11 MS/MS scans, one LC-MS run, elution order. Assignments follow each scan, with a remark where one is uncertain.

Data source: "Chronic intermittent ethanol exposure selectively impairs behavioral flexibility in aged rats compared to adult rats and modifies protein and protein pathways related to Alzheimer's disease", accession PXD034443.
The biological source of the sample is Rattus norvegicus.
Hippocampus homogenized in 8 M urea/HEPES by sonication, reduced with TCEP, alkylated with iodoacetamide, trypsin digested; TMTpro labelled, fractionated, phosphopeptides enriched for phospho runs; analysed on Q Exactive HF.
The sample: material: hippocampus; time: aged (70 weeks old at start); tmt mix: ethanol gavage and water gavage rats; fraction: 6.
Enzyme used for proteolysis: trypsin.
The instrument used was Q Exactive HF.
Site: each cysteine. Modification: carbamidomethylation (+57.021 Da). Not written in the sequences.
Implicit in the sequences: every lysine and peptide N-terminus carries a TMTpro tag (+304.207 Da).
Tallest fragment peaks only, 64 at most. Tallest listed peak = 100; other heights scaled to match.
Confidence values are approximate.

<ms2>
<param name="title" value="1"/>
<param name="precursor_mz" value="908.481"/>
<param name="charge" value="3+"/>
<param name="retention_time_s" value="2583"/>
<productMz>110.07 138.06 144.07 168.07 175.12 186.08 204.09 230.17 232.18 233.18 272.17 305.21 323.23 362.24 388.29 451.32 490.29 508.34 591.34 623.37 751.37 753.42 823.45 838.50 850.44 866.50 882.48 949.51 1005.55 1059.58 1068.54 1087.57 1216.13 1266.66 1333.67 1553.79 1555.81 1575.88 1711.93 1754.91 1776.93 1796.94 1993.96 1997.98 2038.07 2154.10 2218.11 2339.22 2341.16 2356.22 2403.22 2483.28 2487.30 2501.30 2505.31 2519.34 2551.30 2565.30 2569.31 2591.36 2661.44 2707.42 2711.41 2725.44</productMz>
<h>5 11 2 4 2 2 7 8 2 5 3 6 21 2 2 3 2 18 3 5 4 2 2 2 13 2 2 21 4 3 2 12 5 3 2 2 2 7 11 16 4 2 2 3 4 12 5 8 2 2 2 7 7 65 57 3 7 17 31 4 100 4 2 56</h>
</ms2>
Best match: unassigned
Neutral mass: 2722.421 Da

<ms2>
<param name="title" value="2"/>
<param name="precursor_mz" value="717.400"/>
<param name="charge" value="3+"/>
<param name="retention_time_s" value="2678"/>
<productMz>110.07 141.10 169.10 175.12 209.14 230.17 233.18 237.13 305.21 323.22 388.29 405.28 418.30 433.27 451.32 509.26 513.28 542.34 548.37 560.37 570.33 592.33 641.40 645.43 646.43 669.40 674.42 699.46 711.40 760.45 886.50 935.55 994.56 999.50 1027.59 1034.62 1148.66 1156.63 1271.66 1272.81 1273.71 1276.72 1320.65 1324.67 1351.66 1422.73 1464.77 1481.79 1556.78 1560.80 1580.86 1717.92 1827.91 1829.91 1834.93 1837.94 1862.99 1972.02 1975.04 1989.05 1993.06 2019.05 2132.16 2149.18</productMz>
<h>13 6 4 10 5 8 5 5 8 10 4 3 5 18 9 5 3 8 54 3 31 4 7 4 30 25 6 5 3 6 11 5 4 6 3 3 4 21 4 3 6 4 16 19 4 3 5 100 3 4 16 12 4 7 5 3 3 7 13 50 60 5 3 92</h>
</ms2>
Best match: unassigned
Neutral mass: 2149.178 Da

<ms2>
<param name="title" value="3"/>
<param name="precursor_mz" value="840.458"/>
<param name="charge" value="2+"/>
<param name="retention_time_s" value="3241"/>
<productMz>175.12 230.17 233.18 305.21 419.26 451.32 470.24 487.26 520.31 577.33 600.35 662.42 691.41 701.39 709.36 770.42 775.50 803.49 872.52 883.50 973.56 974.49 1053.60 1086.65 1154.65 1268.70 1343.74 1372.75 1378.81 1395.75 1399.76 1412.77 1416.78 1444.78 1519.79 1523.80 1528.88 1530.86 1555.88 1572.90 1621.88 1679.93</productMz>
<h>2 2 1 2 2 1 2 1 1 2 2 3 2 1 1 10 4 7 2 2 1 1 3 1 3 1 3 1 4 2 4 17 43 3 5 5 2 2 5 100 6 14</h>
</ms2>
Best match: none found
Neutral mass: 1678.901 Da

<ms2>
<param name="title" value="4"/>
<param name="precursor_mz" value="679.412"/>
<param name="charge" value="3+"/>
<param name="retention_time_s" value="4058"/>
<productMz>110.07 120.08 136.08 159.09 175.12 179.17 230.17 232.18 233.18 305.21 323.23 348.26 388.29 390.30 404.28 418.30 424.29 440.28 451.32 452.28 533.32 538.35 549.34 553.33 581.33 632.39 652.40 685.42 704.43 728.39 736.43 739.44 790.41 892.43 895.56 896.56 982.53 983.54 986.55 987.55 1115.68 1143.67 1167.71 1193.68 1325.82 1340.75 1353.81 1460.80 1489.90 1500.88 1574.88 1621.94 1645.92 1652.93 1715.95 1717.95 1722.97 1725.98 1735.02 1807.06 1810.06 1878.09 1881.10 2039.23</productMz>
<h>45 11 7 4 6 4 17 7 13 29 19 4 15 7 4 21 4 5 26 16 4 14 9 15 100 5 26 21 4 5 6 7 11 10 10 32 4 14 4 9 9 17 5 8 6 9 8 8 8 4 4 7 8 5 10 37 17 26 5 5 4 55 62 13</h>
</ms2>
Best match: no reliable match
Neutral mass: 2035.214 Da

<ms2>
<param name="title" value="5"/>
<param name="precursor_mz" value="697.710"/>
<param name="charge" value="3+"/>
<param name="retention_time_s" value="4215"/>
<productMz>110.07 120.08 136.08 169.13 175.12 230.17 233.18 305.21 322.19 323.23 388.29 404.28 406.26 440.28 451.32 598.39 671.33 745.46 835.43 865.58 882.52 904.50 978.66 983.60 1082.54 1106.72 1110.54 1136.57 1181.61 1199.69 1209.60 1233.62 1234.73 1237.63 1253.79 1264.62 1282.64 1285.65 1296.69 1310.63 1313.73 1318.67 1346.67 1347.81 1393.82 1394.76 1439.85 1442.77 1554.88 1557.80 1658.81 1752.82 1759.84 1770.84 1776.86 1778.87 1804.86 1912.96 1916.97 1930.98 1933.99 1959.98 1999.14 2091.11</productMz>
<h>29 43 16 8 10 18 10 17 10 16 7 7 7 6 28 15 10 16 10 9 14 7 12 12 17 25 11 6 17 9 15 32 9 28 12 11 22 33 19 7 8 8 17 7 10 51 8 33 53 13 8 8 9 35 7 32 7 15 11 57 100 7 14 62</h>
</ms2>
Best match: no reliable match
Neutral mass: 2090.108 Da

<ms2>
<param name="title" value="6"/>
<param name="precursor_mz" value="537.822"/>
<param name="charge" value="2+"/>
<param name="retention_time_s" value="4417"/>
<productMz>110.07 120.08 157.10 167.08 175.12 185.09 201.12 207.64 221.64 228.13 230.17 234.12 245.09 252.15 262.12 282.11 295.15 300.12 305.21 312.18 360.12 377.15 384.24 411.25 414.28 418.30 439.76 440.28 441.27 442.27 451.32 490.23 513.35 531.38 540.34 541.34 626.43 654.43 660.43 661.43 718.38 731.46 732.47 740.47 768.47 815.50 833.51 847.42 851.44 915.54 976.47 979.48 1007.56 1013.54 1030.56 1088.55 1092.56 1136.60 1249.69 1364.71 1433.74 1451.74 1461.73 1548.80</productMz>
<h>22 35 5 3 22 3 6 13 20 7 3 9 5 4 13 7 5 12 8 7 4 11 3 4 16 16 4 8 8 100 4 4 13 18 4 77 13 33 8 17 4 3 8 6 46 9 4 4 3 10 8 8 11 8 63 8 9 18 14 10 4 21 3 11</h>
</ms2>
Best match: unknown
Neutral mass: 1073.629 Da

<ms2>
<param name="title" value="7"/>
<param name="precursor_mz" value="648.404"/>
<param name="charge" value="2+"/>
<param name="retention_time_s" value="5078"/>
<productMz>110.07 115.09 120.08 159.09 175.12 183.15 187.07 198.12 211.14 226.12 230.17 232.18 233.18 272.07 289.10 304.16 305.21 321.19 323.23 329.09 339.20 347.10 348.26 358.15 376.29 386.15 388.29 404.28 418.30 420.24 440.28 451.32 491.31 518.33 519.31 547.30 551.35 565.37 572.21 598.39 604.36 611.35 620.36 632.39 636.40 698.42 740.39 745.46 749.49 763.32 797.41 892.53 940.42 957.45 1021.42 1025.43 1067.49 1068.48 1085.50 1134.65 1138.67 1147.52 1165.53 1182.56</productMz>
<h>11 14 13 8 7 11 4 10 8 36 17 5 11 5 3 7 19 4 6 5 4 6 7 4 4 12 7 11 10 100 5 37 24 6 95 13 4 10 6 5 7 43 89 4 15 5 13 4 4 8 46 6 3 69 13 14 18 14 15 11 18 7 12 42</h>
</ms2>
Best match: none found
Neutral mass: 1294.793 Da

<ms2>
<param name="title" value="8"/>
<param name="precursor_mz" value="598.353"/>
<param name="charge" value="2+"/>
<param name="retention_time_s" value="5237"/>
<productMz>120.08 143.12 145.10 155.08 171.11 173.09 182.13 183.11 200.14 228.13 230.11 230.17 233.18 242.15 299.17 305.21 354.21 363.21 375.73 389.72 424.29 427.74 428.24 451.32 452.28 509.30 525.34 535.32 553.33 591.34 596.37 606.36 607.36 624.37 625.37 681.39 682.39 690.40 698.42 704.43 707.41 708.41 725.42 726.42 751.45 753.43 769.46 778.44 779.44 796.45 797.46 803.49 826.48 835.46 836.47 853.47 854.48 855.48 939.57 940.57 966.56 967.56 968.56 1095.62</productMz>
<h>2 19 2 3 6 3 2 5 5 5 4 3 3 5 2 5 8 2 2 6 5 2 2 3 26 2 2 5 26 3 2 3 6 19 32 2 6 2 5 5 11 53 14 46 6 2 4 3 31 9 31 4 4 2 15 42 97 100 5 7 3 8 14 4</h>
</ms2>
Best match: unknown
Neutral mass: 1194.691 Da

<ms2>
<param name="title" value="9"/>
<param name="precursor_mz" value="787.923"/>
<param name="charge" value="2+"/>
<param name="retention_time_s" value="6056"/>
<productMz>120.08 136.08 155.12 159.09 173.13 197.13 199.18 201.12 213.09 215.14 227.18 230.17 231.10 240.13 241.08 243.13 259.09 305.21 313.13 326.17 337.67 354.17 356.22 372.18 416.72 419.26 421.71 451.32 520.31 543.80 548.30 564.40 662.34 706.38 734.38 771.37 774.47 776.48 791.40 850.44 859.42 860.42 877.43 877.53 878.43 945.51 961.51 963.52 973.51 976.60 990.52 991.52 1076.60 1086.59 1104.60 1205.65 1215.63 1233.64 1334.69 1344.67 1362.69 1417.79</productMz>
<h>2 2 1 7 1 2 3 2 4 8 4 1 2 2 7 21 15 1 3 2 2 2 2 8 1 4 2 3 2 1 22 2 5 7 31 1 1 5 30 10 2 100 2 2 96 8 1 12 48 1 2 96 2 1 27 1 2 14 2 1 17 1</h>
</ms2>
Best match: no confident match
Neutral mass: 1573.831 Da

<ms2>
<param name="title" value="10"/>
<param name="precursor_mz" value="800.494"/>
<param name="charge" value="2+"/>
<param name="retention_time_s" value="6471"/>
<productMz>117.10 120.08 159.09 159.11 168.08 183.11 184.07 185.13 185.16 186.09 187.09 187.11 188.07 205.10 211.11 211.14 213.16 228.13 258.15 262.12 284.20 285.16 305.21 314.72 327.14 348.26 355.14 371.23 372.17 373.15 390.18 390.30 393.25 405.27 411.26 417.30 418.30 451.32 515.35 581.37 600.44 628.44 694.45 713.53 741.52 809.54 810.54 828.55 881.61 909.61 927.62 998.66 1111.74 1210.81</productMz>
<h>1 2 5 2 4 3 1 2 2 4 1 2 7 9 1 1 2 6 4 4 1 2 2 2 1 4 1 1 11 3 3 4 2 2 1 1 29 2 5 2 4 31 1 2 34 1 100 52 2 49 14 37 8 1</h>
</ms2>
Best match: no peptide assigned
Neutral mass: 1598.973 Da

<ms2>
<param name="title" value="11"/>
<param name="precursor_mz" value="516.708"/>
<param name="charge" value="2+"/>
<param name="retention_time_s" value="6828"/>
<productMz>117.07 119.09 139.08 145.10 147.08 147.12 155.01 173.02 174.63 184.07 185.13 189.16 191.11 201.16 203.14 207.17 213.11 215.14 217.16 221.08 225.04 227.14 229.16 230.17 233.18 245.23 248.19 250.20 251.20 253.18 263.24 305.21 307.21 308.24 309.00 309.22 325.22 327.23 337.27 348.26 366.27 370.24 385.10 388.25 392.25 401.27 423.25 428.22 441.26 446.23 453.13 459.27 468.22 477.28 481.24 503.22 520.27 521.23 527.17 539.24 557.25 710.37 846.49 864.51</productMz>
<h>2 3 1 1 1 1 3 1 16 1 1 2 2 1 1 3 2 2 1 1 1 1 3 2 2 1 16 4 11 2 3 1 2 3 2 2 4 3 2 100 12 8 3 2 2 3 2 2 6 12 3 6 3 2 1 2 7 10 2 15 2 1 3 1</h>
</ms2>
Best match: no reliable match
Neutral mass: 1031.401 Da